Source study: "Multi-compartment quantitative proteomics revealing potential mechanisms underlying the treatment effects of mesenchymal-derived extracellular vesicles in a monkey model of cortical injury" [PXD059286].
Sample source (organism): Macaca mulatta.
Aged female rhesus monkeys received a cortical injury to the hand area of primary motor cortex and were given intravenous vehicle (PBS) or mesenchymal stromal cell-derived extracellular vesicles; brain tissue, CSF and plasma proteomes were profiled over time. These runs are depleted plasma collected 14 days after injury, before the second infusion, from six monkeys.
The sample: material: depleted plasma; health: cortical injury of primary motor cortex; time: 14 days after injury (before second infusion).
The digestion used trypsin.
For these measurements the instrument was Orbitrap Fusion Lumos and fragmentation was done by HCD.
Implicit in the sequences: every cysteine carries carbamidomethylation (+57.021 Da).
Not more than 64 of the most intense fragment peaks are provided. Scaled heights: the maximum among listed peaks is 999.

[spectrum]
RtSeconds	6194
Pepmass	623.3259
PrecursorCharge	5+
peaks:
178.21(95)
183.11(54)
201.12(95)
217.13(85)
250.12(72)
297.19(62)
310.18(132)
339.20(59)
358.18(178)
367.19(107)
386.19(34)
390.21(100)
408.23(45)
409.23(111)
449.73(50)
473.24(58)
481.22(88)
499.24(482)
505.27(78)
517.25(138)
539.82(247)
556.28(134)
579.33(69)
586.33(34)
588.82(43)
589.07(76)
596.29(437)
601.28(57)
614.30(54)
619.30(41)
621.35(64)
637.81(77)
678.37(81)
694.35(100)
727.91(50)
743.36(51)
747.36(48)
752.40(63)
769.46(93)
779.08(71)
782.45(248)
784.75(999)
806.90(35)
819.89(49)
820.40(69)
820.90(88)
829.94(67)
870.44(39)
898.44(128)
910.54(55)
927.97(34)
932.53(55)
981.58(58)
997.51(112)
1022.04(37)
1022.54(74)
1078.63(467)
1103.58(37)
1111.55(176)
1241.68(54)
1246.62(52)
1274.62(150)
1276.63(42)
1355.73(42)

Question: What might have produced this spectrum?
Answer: {"EVKCPFPLRPDN[Deamidated]GFVNYPAKPVLYYK": "85%"}

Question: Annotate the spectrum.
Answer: 201.12 a(2); 250.12 b(4)-18(2+); 297.19 internal-PAK; 310.18 y(2); 339.20 b(3)-18; 386.19 internal-KCP; 473.24 y(3); 499.24 b(4)-18; 517.25 b(4); 539.82 y(9)(2+); 579.33 internal-PLRPD; 586.33 y(4); 596.29 b(5)-18; 614.30 b(5); 621.35 y(10)(2+); 678.37 y(11)(2+); 694.35 internal-PLRPDN[Deamidated]; 727.91 y(12)(2+); 743.36 b(6)-18; 747.36 b(13)-18(2+); 752.40 y(19)(3+); 782.45 y(6); 784.75 y(20)(3+); 820.90 b(14)-18(2+); 829.94 y(14)(2+); 870.44 b(15)-18(2+); 910.54 y(7); 981.58 y(8); 1078.63 y(9); 1241.68 y(10); 1355.73 y(11)

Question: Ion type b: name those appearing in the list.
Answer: b4 and b5.